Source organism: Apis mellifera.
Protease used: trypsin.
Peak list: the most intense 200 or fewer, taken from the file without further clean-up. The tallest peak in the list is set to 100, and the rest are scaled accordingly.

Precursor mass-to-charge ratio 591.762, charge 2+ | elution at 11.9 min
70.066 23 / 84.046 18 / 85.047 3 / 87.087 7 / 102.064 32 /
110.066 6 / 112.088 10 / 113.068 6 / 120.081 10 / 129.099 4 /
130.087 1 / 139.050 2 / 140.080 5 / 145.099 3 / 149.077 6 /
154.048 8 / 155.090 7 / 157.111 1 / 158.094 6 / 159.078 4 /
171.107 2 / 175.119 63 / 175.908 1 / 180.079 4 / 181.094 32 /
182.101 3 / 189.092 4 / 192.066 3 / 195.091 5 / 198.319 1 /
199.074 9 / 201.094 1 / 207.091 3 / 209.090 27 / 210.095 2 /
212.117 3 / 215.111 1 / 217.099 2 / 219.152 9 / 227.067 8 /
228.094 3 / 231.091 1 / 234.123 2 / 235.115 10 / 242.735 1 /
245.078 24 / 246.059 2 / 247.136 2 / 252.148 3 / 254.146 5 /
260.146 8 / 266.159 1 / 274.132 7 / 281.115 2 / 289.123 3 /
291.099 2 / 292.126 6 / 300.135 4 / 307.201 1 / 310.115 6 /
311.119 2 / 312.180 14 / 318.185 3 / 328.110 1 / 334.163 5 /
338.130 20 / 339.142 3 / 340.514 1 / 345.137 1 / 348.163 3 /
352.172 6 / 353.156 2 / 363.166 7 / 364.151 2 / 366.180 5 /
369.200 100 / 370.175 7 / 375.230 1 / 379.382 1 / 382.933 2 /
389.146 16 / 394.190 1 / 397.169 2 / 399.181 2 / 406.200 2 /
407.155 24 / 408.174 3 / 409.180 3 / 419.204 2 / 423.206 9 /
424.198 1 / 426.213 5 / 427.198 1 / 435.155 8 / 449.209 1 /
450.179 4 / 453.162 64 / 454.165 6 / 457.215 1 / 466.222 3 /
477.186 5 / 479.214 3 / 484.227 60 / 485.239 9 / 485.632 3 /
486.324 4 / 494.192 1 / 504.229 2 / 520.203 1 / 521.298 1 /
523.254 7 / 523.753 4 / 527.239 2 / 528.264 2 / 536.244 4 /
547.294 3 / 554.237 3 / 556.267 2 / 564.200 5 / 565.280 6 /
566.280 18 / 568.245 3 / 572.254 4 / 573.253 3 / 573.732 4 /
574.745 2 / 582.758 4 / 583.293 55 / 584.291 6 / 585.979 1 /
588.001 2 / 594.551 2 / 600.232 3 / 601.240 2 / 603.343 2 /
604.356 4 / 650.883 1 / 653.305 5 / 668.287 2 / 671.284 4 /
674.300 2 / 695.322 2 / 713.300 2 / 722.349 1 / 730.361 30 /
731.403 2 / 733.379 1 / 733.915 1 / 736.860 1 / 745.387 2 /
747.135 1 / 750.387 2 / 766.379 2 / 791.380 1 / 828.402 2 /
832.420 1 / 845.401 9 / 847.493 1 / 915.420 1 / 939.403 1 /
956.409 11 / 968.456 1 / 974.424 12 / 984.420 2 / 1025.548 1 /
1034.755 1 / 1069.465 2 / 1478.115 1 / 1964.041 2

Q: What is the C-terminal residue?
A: R = arginine.

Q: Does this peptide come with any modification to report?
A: Yes. Modification(s): cyclisation to pyroglutamate on the N-terminus.

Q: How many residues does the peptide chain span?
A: The peptide is 10 residues long.

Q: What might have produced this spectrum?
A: (pyro)-QPEDFVDGHR, probability 0.99

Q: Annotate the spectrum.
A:
y1+: 175.12
y2+: 312.18
y3+: 369.20
y4+: 484.23
y5+: 583.29
y6+: 730.36
y7+: 845.40
y7++: 423.21
y8+: 974.42
y9++: 536.24
b2+: 209.09
b3+: 338.13
b4+: 453.16
b5+: 600.23
y1-H2O+: 157.11
y1-NH3+: 158.09
y3-NH3+: 352.17
y4-H2O+: 466.22
y5-H2O+: 565.28
y5-NH3+: 566.28
y8-H2O+: 956.41
y8-NH3++: 479.21
y9-H2O++: 527.24
b2-NH3+: 192.07
b4-H2O+: 435.16
a1+: 84.05
a2+: 181.09
precursor-H2O++: 582.76
internal GH: 195.09
internal ED-H2O: 227.07
internal ED: 245.08
internal DGH: 310.12
internal VDGH: 409.18
immonium P: 70.07
immonium R-NH3: 112.09
immonium F: 120.08
a1+ iso1: 85.05
b2+ iso1: 210.10
internal DGH iso1: 311.12
b4+ iso1: 454.17
y5+ iso1: 584.29
b5+ iso1: 601.24

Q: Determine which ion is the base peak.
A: The peak at m/z 369.200 is y3+: the last 3 residues (GHR), charge 1+.

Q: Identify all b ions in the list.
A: b2, b3, b4 and b5.

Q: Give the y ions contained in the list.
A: y1, y2, y3, y4, y5, y6, y7, y8 and y9.